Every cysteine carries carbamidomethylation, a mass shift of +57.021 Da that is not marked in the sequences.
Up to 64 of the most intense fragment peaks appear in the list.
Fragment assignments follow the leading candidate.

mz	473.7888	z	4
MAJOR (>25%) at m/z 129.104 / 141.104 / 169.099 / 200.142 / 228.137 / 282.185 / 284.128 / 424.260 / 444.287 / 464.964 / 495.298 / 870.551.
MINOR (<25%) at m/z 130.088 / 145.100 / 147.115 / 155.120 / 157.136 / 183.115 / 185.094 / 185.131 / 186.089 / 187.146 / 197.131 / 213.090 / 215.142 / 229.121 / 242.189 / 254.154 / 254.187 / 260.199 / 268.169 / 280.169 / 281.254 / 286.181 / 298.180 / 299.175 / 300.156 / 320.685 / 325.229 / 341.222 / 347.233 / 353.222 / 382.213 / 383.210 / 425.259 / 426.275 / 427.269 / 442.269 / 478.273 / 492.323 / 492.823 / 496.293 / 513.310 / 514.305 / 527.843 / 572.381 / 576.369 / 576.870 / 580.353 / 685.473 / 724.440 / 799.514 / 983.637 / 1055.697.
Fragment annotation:
147.115	y(1)
260.199	y(2)
347.233	y(3)
444.287	y(4)
572.381	y(5)
685.473	y(6)
799.514	y(7)
870.551	y(8)
983.637	y(9)
492.323	y(9)(2+)
527.843	y(10)(2+)
576.369	y(11)(2+)
228.137	b(2)
341.222	b(3)
442.269	b(4)
513.310	b(5)
129.104	y(1)-H2O
130.088	y(1)-NH3
242.189	y(2)-H2O
426.275	y(4)-H2O
427.269	y(8)-NH3(2+)
424.260	b(4)-H2O
495.298	b(5)-H2O
200.142	a(2)
141.104	int. PA-CO
157.136	int. AI-CO
169.099	int. PA
185.094	int. PS
185.131	int. AI
186.089	int. AN
187.146	int. LT-CO
197.131	int. LT-H2O
213.090	int. DP
215.142	int. LT
229.121	int. ID
268.169	int. LTA-H2O
280.169	int. PSL-H2O
282.185	int. PAI
284.128	int. DPA
286.181	int. LTA
298.180	int. PSL
299.175	int. IAN
353.222	int. PAIA
580.353	int. PAIANL
576.870	y(11)(2+) 13C
Candidate: NILTAIDPAIANLKPSLK, probability 99%
Mods: none
Molecular formula: C86H150N22O25
Calculated monoisotopic mass: 1891.1142 Da
Mass error: +6.3 ppm
Bonds covered: 15 of 17
Protein match: Protein eva-1 homolog C (EVA1C, P58658)
Position in protein: 263-280
Taxon: Homo sapiens

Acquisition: Derived from Homo sapiens. Digestion was done with trypsin. The data were collected using HCD fragmentation.